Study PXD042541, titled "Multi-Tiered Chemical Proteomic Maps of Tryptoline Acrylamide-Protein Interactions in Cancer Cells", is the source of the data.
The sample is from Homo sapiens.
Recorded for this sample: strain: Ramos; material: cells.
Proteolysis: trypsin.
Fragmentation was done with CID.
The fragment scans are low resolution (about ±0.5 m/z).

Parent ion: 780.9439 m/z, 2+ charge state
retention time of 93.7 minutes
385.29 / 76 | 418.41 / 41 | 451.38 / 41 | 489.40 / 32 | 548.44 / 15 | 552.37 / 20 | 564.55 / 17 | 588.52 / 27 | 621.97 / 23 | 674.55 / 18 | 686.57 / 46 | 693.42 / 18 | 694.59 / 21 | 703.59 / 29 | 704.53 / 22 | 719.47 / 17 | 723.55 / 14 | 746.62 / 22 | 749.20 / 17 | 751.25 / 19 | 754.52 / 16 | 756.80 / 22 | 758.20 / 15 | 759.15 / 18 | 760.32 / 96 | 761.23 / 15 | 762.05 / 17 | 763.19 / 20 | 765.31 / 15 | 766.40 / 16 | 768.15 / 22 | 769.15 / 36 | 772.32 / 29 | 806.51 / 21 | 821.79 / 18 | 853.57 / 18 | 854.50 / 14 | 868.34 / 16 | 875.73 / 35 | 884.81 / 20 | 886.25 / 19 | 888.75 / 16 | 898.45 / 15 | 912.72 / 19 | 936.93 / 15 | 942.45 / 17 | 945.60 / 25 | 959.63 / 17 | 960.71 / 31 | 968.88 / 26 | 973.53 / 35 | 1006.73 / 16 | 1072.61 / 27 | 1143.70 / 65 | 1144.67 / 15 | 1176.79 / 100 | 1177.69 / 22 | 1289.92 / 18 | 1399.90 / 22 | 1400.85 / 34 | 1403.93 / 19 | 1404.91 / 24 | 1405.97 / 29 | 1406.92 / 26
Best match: [TMTpro]-IAVGTEWDIPR, 99%
Formula: C65[13C]7H114N16[15N]2O20
Mass error: +6.4 ppm
Bond coverage: 7 of 10
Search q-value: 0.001
Organism: Homo sapiens
Order not shown by the fragments: G4-T5, W7-D8, P10-R11
Fragment annotation: y3 385.29, b1 418.41, b2 489.40, b3 588.52, y5 686.57, b5 746.62, precursor-18^2 772.32, b6 875.73, y8 973.53, y9 1072.61, y10 1143.70, y10 M+1 1144.67, b8 1176.79, b8 M+1 1177.69, b9 1289.92